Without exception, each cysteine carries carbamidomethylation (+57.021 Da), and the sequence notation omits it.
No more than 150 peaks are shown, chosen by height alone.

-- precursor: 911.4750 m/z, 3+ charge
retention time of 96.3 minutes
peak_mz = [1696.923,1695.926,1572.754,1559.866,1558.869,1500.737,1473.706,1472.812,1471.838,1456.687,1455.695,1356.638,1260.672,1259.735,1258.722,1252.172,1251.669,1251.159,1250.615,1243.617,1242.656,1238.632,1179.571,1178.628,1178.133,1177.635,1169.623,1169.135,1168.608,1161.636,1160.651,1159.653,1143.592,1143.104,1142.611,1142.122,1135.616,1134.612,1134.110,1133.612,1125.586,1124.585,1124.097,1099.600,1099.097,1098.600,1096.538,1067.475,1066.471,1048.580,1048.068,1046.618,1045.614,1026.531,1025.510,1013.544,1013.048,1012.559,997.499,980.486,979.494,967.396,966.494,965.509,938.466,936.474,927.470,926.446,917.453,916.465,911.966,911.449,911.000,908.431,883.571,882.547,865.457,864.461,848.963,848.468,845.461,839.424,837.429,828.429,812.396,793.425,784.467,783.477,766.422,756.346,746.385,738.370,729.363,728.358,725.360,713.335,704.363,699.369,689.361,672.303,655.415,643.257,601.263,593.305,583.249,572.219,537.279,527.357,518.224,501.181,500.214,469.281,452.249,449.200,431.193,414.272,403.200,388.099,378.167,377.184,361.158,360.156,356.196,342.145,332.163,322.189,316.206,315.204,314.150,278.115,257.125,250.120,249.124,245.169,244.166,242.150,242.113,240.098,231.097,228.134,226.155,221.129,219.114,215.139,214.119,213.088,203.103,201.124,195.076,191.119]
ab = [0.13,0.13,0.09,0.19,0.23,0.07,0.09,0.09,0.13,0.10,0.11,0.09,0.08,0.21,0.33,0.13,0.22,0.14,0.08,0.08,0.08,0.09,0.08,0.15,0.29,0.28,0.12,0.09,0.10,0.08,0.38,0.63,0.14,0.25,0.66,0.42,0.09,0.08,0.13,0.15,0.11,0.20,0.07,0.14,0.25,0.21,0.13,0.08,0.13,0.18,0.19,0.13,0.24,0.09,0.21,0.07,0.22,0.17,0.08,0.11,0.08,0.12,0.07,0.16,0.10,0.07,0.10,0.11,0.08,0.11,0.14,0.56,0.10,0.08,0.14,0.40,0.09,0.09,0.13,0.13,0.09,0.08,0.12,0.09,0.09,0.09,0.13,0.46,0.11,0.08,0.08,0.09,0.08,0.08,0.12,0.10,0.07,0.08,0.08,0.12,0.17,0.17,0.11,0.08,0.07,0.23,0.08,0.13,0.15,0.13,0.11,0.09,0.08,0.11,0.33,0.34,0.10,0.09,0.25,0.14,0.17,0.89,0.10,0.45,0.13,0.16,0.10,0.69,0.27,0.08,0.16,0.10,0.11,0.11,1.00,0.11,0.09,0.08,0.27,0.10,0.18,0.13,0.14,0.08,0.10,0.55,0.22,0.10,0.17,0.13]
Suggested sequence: ETFASTASQLHSNVVNYVQQIVAPK as its M+1 isotope
Confidence: 0.90
PTMs: none | Explained intensity: 61% | Bonds covered: 19 of 24 | Neutral mass: 2731.403 Da (M+1 peak) | Residues whose order the peaks leave open: E1-T2, S8-L10, N13-V14, P24-K25
Peaks accounted for: 191.119 [FA-28 internal], 203.103 [a2], 213.088 [b2-18], 214.119 [NV internal], 219.114 [FA internal], 221.129 [TF-28 internal], 226.155 [y2-18], 228.134 [VQ internal], 231.097 [b2], 242.150 [QL internal], 244.166 [y2], 245.169 [y2 13C], 249.124 [TF internal], 250.120 [NY-28 internal], 257.125 [QQ internal], 278.115 [NY internal], 315.204 [y3], 316.206 [y3 13C], 356.196 [VQQ internal], 360.156 [b3-18], 361.158 [b3-18 13C], 377.184 [VNY internal], 378.167 [b3], 414.272 [y4], 431.193 [b4-18], 449.200 [b4], 469.281 [VQQI internal], 518.224 [b5-18], 527.357 [y5], 655.415 [y6], 728.358 [b14-18^2], 783.477 [y7], 848.468 [y15^2], 848.963 [y15^2 13C], 882.547 [y8], 1012.559 [y18^2], 1045.614 [y9], 1046.618 [y9 13C], 1048.068 [y19^2], 1098.600 [y20^2], 1099.097 [y20^2 13C], 1099.600 [y20^2 13C2], 1133.612 [y21-17^2], 1134.110 [y21-17^2 13C], 1134.612 [y21-17^2 13C2], 1142.122 [y21^2], 1142.611 [y10-17], 1159.653 [y10], 1160.651 [y10 13C], 1169.135 [y22-17^2], 1177.635 [y22^2], 1178.133 [y22^2 13C], 1178.628 [y22^2 13C2], 1242.656 [y23-17^2], 1251.159 [y23^2], 1251.669 [y23^2 13C], 1252.172 [y23^2 13C2], 1258.722 [y11], 1259.735 [y11 13C], 1356.638 [b13-18], 1455.695 [b14-18], 1456.687 [b14-18 13C], 1471.838 [y13], 1473.706 [b14], 1558.869 [y14], 1559.866 [y14 13C], 1572.754 [b15], 1695.926 [y15], 1696.923 [y15 13C]

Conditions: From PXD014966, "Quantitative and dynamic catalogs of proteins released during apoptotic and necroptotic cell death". The sample is from Homo sapiens. Recorded for this sample: time: 1 h; method: label-free. The protease used was trypsin. The experiment used HCD for fragmentation.